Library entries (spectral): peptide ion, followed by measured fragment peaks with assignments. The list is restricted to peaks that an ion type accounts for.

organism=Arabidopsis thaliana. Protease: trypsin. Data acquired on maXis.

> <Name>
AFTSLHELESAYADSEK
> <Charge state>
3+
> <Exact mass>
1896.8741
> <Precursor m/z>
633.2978
	870.381 | 100 <y8>
	712.313 | 99 <y6>
	549.253 | 57 <y5>
	783.353 | 51 <y7>
	999.429 | 50 <y9>
	478.211 | 41 <y4>
	363.186 | 39 <y3>
	840.889 | 38 <y15++ isotope>
	689.808 | 37 <y12++>
	1112.505 | 32 <y10>
	840.392 | 30 <y15++>
	467.226 | 27 <internal-SLHE>
	789.874 | 23 <y14++>
	1097.531 | 20 <b10-H2O>
	786.381 | 20 <b7>
Confidence in the match: 0.99

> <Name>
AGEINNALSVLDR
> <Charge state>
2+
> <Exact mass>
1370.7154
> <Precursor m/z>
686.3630
	1001.534 | 100 <y9>
	702.413 | 96 <y6>
	887.491 | 64 <y8>
	258.106 | 58 <b3>
	589.330 | 46 <y5>
	582.248 | 46 <b6-NH3>
	653.293 | 38 <b7-NH3>
	403.229 | 36 <y3>
	299.170 | 34 <internal-NAL>
Confidence in the match: 0.99

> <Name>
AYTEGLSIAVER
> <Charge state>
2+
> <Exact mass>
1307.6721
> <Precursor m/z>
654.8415
	844.489 | 100 <y8>
	1074.578 | 82 <y10>
	674.383 | 74 <y6>
	973.528 | 40 <y9>
	474.263 | 33 <y4>
	787.466 | 30 <y7>
	235.107 | 30 <b2>
	336.156 | 28 <b3>
	587.350 | 28 <y5>
	318.144 | 24 <b3-H2O>
	955.520 | 20 <y9-H2O>
	288.118 | 17 <internal-TEG>
	704.324 | 15 <b7-H2O>
Confidence in the match: 0.99